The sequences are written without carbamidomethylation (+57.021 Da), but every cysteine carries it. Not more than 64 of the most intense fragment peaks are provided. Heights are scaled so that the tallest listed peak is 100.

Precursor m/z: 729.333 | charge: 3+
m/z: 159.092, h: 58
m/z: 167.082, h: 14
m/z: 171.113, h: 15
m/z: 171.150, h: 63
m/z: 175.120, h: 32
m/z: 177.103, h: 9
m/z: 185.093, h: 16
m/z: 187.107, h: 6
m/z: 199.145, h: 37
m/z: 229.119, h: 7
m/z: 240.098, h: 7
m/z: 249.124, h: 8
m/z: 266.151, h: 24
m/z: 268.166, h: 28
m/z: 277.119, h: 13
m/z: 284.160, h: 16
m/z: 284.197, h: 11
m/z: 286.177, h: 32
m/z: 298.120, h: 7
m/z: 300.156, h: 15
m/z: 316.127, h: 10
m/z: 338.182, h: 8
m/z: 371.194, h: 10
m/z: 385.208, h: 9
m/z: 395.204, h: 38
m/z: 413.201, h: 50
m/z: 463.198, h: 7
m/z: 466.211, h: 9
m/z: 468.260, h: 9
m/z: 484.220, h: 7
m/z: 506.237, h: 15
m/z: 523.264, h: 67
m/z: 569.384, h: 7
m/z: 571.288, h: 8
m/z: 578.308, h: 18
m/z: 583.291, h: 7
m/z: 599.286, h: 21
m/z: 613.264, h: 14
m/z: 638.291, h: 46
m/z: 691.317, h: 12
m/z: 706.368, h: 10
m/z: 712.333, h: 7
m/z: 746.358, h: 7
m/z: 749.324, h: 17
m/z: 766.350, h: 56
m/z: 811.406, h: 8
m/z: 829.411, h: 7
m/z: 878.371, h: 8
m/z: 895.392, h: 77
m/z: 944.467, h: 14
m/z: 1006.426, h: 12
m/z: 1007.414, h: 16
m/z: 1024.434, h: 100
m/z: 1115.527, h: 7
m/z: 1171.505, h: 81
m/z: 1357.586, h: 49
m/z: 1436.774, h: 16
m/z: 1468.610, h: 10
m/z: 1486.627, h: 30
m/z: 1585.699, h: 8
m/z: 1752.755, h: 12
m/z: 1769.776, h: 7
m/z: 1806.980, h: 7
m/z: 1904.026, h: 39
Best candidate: VVSMPSVEWFEEQDQGYR
Certainty: firm
Modified residues: none; Theoretical neutral mass: 2184.9786 Da; Intensity explained: 80%; Cleavages seen: 15 of 17; Precursor neutral mass: 2184.977 Da; Order taken from the database: P5-S6
Ion assignments: Imm-W = 159.092; int(PS-18) = 167.082; a2 = 171.150; y1 = 175.120; int(PS) = 185.093; int(VS) = 187.107; b2 = 199.145; int(VE) = 229.119; int(FE-28) = 249.124; int(PSV-18) = 266.151; b3-18 = 268.166; int(FE) = 277.119; int(PSV) = 284.160; b3 = 286.177; y2 = 338.182; y3 = 395.204; int(PSVE) = 413.201; int(EWF) = 463.198; y4-17 = 506.237; y4 = 523.264; b6-18 = 583.291; int(PSVEW) = 599.286; y5 = 638.291; int(PSVEWF) = 746.358; y6-17 = 749.324; y6 = 766.350; b8-18 = 811.406; b8 = 829.411; y7-17 = 878.371; y7 = 895.392; y8-18 = 1006.426; y8-17 = 1007.414; y8 = 1024.434; y9 = 1171.505; y10 = 1357.586; y11-18 = 1468.610; y11 = 1486.627; y12 = 1585.699; y14-17 = 1752.755; y14 = 1769.776

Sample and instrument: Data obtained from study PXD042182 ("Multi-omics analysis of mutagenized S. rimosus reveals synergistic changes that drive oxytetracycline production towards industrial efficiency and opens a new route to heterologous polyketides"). This one is from Streptomyces rimosus subsp. rimosus. Experimental condition: material: cells. Proteins were cut into peptides with trypsin. Source instrument: Q Exactive HF. Fragment peaks have been charge-reduced to 1+ wherever their charge could be determined.